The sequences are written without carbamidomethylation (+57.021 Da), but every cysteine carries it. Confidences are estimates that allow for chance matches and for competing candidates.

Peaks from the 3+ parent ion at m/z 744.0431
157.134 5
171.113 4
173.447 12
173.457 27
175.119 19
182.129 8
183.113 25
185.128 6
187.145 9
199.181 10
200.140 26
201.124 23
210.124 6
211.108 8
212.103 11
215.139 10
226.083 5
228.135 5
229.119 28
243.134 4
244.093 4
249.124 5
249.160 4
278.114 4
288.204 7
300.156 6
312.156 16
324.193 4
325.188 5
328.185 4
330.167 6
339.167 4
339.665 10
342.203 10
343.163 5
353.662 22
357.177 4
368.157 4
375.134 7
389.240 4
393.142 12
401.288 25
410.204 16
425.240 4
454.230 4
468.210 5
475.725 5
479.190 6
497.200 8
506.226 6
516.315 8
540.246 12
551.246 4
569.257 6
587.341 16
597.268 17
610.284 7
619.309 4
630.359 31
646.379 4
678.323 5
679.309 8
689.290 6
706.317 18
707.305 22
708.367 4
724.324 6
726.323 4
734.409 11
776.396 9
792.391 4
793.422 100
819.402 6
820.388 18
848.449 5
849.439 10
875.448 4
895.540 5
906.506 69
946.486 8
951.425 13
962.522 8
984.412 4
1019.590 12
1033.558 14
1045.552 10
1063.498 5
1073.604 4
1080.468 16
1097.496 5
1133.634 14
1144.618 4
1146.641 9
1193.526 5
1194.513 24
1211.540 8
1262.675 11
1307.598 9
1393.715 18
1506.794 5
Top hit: QVEETHIMENIIYNDLIR (99%)
Modifications: none
Molecular formula: C97H156N26O32S
Calculated monoisotopic mass: 2229.1100 Da
Precursor mass error: -1.1 ppm
Share of listed intensity explained: 66%
Source protein: ATPase (HMPREF0397_1994, D5RFK9)
Location: 332-349
Protein's organism: Fusobacterium nucleatum
Observed mass: 2229.107 Da
Order taken from the database: Q1-V2, E4-H6
Explained peaks: 175.119 [y1], 200.140 [a2], 201.124 [internal-VE-CO], 210.124 [b2-H2O], 211.108 [b2-NH3], 226.083 [internal-EN-H2O], 228.135 [b2], 229.119 [internal-VE], 244.093 [internal-EN], 278.114 [internal-YN], 288.204 [y2], 339.167 [b3-H2O], 342.203 [internal-DLI], 343.163 [internal-NDL], 353.662 [b6-H2O(2+)], 357.177 [b3], 368.157 [internal-ETH], 375.134 [internal-MEN], 393.142 [internal-YND], 401.288 [y3], 410.204 [b7-H2O(2+)], 468.210 [b4-H2O], 475.725 [b8-H2O(2+)], 497.200 [internal-EETH], 506.226 [internal-IYND], 516.315 [y4], 540.246 [b9-H2O(2+)], 569.257 [b5-H2O], 597.268 [b10-H2O(2+)], 630.359 [y5], 706.317 [b6-H2O], 707.305 [b6-NH3], 724.324 [b6], 776.396 [y6-NH3], 793.422 [y6], 819.402 [b7-H2O], 820.388 [b7-NH3], 906.506 [y7], 951.425 [b8-NH3], 1019.590 [y8], 1080.468 [b9-NH3], 1097.496 [b9], 1133.634 [y9], 1193.526 [b10-H2O], 1194.513 [b10-NH3], 1211.540 [b10], 1262.675 [y10], 1307.598 [b11-NH3], 1393.715 [y11], 1506.794 [y12]

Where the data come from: The origin of the sample is Fusobacterium nucleatum subsp. nucleatum ATCC 23726. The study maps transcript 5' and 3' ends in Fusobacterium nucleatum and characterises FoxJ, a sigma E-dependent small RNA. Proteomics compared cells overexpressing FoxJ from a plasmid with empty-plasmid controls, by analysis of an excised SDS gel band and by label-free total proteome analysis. Gel band excision with in-gel trypsin digestion, or reduction/alkylation, acetone precipitation, Lys-C/trypsin digestion of total protein; nanoLC-MS/MS on Orbitrap Fusion ETD with EASY-nLC 1000; MaxQuant label-free quantification. Digestion of the proteins employed trypsin. How were the spectra acquired? On Orbitrap Fusion, using HCD.